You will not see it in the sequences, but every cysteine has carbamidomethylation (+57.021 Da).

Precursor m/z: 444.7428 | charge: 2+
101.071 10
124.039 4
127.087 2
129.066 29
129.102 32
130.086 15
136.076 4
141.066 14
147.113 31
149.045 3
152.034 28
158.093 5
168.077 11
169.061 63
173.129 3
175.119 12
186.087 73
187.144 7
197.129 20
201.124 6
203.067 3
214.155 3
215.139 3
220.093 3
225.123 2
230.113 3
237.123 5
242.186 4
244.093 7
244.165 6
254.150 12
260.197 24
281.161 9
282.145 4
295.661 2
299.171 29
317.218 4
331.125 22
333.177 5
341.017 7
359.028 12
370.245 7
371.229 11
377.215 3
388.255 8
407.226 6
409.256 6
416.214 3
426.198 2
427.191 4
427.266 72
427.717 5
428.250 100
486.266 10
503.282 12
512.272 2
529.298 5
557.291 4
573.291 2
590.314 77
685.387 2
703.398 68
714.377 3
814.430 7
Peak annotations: 147.113: y1 +K; 260.197: y2 +L; 388.255: y3 +Q; 503.282: y4 +D; 590.314: y5 +S; 295.661: y5(2+); 703.398: y6 +I; 186.087: b2 +GQ; 299.171: b3 +I; 129.102: y1-H2O; 130.086: y1-NH3; 242.186: y2-H2O; 370.245: y3-H2O; 371.229: y3-NH3; 573.291: y5-NH3; 685.387: y6-H2O; 814.430: y7-NH3; 407.226: y7-H2O(2+); 168.077: b2-H2O; 169.061: b2-NH3; 281.161: b3-H2O; 282.145: b3-NH3; 158.093: a2; 173.129: internal IS-CO; 201.124: internal IS; 203.067: internal SD; 244.093: internal DQ; 331.125: internal SDQ; 101.071: Q immonium
Candidates, best first:
1. GQISDQLK (confidence 99%)
Modified residues: none
Chemical formula: C37H65N11O14
Error: -0.2 ppm
Bonds covered: 6 of 7
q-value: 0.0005
Source protein: Serine protease SPPA, chloroplastic (SPPA, Q9C9C0)
Location: 134-141
Stretches of unproven order: G1-Q2

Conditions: Proteins were cut into peptides with trypsin. Fragmentation: HCD; instrument: Q Exactive HF.